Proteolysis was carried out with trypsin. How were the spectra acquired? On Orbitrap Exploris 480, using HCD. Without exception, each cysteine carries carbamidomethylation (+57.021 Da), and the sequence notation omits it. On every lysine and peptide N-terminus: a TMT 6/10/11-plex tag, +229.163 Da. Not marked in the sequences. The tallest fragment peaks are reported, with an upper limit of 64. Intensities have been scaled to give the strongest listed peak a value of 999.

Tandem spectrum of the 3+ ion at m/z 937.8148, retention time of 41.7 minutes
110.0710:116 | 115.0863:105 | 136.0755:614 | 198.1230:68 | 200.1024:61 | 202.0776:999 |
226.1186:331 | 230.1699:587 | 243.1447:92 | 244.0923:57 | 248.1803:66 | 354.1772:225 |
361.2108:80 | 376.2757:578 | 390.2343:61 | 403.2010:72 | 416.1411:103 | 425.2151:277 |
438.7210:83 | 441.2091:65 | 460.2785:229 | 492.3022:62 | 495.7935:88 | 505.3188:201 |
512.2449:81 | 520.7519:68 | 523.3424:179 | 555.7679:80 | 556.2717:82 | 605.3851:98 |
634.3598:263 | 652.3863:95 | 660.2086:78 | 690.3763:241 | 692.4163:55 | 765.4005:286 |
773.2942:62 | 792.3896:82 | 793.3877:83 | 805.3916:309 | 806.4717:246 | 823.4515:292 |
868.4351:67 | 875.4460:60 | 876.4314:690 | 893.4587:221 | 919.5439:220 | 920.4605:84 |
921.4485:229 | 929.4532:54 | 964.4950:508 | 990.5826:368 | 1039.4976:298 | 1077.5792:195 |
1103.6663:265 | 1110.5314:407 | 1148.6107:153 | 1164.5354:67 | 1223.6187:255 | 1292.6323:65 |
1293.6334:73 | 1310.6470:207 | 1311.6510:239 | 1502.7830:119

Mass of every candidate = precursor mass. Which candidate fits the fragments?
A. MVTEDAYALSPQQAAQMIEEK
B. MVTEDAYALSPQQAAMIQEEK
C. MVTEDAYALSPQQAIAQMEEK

Candidate C. Ion matches (b and y): 14 for A, 14 for B and 16 for C.

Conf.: near certain, 99%
Assigned peaks:
376.2757 y1
505.3188 y2
634.3598 y3
765.4005 y4
893.4587 y5
964.4950 y6
1077.5792 y7
1148.6107 y8
361.2108 b1
460.2785 b2
805.3916 b5
876.4314 b6
1039.4976 b7
1110.5314 b8
1223.6187 b9
1310.6470 b10
875.4460 y5-H2O
438.7210 y5-NH3++
1292.6323 b10-H2O
198.1230 int(PQ-CO)
200.1024 int(QA)
226.1186 int(PQ)
354.1772 int(PQQ)
425.2151 int(PQQA)
441.2091 int(SPQQ)
136.0755 imm. Y
230.1699 intact tag
1293.6334 b10-H2O isotope
1311.6510 b10 isotope